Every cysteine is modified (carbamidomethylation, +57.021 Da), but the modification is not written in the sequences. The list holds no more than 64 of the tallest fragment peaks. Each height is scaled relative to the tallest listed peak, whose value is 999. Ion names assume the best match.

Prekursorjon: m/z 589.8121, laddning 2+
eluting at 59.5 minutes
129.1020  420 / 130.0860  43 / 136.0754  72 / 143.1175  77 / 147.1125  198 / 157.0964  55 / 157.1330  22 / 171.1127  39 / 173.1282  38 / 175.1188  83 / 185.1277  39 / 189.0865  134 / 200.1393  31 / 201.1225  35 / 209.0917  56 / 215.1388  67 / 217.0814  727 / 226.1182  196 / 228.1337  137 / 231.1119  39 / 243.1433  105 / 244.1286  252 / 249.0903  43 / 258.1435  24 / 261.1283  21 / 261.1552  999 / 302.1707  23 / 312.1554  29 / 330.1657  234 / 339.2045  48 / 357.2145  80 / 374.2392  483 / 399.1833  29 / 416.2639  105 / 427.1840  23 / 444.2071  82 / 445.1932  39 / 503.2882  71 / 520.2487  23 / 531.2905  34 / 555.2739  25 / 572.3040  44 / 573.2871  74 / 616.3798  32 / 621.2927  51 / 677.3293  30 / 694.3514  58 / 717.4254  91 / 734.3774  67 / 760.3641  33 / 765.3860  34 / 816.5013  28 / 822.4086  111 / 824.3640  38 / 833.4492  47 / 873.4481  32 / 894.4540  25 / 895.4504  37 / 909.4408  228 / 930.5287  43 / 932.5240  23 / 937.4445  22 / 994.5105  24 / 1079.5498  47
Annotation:
175.1188	y1 +R
416.2639	y4 +GAL
531.2905	y5 +D
694.3514	y6 +Y
765.3860	y7 +A
822.4086	y8 +G
909.4408	y9 +S
1079.5498	y11 +GI
157.0964	b2 +VG
357.2145	b4 +IS
677.3293	y6-NH3
339.2045	b4-H2O
129.1020	a2
258.1435	int(GIS)
136.0754	imm. Y
Putative peptide: VGISGAYDGALR (prob. 99%)
Monoisotopic mass: 1177.6091 Da; Precursor error: +0.4 ppm; Bonds covered: 9 of 11; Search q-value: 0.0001; From protein: Metal-dependent phosphoesterase (PHP family) (Rmet_1064, Q1LPH6); Location: 159-170; Measured neutral mass: 1177.610 Da

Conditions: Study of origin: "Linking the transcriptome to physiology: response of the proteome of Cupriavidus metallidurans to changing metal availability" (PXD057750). Source species: Cupriavidus metallidurans CH34. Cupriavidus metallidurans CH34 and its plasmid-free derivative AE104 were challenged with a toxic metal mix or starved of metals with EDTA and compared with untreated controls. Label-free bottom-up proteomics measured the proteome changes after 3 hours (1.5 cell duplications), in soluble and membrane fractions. The enzyme used for digestion was trypsin. MS2 spectra: HCD, acquired on Orbitrap Exploris 480.